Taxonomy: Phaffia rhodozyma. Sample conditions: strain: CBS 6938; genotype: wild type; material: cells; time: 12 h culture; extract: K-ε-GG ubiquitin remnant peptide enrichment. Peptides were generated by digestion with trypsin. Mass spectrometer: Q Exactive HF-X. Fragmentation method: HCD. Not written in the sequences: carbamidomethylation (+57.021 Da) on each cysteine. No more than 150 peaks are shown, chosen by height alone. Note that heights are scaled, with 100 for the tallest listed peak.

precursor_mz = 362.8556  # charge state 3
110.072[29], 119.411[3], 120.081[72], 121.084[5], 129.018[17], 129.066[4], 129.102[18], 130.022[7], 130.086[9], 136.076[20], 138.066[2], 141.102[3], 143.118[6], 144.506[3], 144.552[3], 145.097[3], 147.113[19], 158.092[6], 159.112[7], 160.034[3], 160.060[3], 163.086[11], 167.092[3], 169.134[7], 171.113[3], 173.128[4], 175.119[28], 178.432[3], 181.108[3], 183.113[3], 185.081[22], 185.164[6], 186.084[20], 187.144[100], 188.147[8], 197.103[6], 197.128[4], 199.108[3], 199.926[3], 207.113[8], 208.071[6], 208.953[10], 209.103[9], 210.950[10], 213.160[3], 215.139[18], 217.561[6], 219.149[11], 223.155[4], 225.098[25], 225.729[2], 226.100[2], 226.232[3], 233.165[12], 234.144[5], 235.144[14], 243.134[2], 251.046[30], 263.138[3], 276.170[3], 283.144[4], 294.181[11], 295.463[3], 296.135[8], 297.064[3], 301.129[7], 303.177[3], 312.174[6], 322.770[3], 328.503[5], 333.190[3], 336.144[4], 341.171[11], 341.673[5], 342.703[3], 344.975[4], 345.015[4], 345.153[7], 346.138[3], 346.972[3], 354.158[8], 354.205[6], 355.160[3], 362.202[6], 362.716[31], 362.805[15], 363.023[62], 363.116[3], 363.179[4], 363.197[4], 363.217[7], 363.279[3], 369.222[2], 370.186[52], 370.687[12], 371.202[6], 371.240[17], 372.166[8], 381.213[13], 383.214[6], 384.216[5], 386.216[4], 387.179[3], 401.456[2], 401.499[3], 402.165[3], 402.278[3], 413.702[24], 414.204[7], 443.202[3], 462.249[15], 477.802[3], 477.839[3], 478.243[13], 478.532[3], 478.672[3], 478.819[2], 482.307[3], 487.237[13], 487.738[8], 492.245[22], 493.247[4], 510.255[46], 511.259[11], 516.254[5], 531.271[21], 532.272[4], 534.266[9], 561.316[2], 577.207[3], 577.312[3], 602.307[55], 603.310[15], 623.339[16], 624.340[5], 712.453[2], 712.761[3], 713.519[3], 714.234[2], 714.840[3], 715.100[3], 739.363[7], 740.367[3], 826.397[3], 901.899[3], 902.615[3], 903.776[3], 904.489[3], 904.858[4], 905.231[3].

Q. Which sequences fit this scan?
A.
  LFSHACPVR - confident, 99%

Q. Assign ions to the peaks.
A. 175.119: y1 | 371.240: y3 | 531.271: y4 | 602.307: y5 | 739.363: y6 | 370.186: y6++ | 826.397: y7 | 413.702: y7++ | 487.237: y8++ | 158.092: y1-NH3 | 233.165: a2 | 296.135: internal-SHA | 354.158: internal-FSH-H2O | 372.166: internal-FSH | 443.202: internal-FSHA | 110.072: imm. H | 120.081: imm. F | 121.084: imm. F 13C | 355.160: internal-FSH-H2O 13C | 370.687: y6++ 13C | 414.204: y7++ 13C | 487.738: y8++ 13C | 532.272: y4 13C | 603.310: y5 13C | 740.367: y6 13C

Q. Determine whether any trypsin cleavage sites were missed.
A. Count: 0.

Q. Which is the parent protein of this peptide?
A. 3'-5' exonuclease (A0A0F7SN75), residues 138 to 146.